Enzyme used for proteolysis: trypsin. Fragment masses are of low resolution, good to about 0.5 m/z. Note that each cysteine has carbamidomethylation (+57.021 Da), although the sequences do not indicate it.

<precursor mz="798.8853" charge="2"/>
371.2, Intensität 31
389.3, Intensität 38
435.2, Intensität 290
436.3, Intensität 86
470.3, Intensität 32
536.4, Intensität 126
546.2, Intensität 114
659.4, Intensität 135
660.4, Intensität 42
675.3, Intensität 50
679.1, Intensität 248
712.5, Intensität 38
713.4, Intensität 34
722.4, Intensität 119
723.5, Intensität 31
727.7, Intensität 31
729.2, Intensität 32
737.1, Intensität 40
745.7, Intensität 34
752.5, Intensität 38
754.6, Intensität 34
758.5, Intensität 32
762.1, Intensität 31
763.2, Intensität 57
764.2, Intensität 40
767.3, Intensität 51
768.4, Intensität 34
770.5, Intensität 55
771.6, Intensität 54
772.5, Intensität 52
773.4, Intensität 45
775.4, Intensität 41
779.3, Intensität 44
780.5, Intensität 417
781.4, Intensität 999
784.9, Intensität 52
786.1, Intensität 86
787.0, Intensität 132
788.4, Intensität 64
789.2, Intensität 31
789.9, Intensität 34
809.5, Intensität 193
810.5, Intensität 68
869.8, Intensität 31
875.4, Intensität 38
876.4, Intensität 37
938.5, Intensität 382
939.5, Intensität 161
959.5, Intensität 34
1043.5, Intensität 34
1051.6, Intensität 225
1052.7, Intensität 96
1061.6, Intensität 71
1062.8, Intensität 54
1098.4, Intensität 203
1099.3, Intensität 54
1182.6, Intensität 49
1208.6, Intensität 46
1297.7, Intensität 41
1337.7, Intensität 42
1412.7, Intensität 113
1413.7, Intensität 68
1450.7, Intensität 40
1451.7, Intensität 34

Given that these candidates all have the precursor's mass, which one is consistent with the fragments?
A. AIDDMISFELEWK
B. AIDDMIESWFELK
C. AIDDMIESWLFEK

Which one? B, AIDDMIESWFELK.

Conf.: near certain, 99%
Marked peaks:
938.5,y7
1051.6,y8
809.5,y6
939.5,y7 M+1
659.4,b6
536.4,y4
722.4,y5
546.2,b5
1412.7,y11
1052.7,y8 M+1
1061.6,b9
810.5,y6 M+1
1413.7,y11 M+1
788.4,b7
770.5,b7-H2O
1062.8,b9 M+1
1182.6,y9
1208.6,b10
1337.7,b11
660.4,b6 M+1
1297.7,y10
1450.7,b12
875.4,b8
389.3,y3
1043.5,b9-H2O
1451.7,b12 M+1
723.5,y5 M+1